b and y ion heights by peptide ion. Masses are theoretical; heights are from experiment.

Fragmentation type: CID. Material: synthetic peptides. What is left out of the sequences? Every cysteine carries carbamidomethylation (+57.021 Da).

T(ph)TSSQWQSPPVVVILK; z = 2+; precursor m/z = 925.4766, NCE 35
283.07 (20) "b2"
370.10 (30) "b3"
373.28 (170) "y3"
432.80 (30) "y8^2+"
472.35 (140) "y4"
476.32 (10) "y9^2+"
540.34 (10) "y10^2+"
571.42 (150) "y5"
585.19 (60) "b5"
633.38 (50) "y11^2+"
670.49 (40) "y6"
697.41 (180) "y12^2+"
740.93 (210) "y13^2+"
767.54 (180) "y7"
771.27 (160) "b6"
784.45 (350) "y14^2+"
834.97 (160) "y15^2+"
864.59 (999) "y8"
899.33 (330) "b7"
951.62 (839) "y9"
986.36 (100) "b8"
1079.68 (709) "y10"
1083.41 (20) "b9"
1180.47 (20) "b10"
1265.76 (549) "y11"
1279.54 (30) "b11"
1378.60 (40) "b12"
1393.82 (20) "y12"
1477.67 (150) "b13"
1480.85 (30) "y13"
1567.88 (20) "y14"
1590.76 (40) "b14"
1703.84 (60) "b15"

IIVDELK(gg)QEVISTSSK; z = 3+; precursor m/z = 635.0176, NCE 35
211.62 (10) "y4^2+"
227.18 (400) "b2"
234.14 (10) "y2"
311.67 (20) "y6^2+"
321.18 (60) "y3"
326.24 (130) "b3"
361.21 (30) "y7^2+"
422.22 (150) "y4"
425.73 (30) "y8^2+"
441.27 (60) "b4"
463.27 (50) "b7^2+"
489.76 (120) "y9^2+"
509.26 (609) "y5"
527.30 (90) "b8^2+"
570.31 (210) "b5"
591.82 (310) "b9^2+"
610.83 (310) "y10^2+"
622.34 (999) "y6"
641.36 (100) "b10^2+"
667.37 (150) "y11^2+"
683.40 (320) "b6"
697.90 (100) "b11^2+"
721.41 (370) "y7"
731.89 (180) "y12^2+"
741.41 (110) "b12^2+"
789.40 (310) "y13^2+"
791.94 (40) "b13^2+"
835.45 (10) "b14^2+"
850.45 (210) "y8"
878.97 (20) "b15^2+"
895.48 (270) "y15^2+"
925.54 (140) "b7"
978.51 (100) "y9"
1053.59 (40) "b8"
1182.64 (30) "b9"
1220.65 (10) "y10"
1281.70 (20) "b10"

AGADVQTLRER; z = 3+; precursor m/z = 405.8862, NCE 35
129.07 (80) "b2"
175.12 (40) "y1"
200.10 (60) "b3"
287.18 (20) "y4^2+"
304.16 (20) "y2"
315.13 (60) "b4"
337.70 (50) "y5^2+"
414.20 (20) "b5"
451.26 (300) "y7^2+"
456.75 (10) "b9^2+"
508.78 (899) "y8^2+"
521.27 (20) "b10^2+"
542.26 (20) "b6"
544.30 (999) "y9^2+"
573.35 (839) "y4"

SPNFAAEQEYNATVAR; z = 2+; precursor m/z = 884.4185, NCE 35
299.14 (30) "b3"
345.22 (80) "y3"
446.20 (360) "b4"
517.24 (350) "b5"
526.26 (20) "y9^2+"
588.28 (150) "b6"
626.30 (20) "y11^2+"
631.35 (330) "y6"
661.82 (20) "y12^2+"
717.32 (200) "b7"
735.35 (130) "y13^2+"
792.38 (140) "y14^2+"
794.42 (509) "y7"
840.90 (110) "y15^2+"
845.38 (180) "b8"
923.46 (509) "y8"
974.42 (230) "b9"
1051.52 (729) "y9"
1137.48 (130) "b10"
1180.56 (719) "y10"
1251.53 (999) "b11"
1322.56 (729) "b12"
1423.61 (80) "b13"
1469.70 (160) "y13"
1522.68 (120) "b14"
1583.74 (40) "y14"
1593.72 (70) "b15"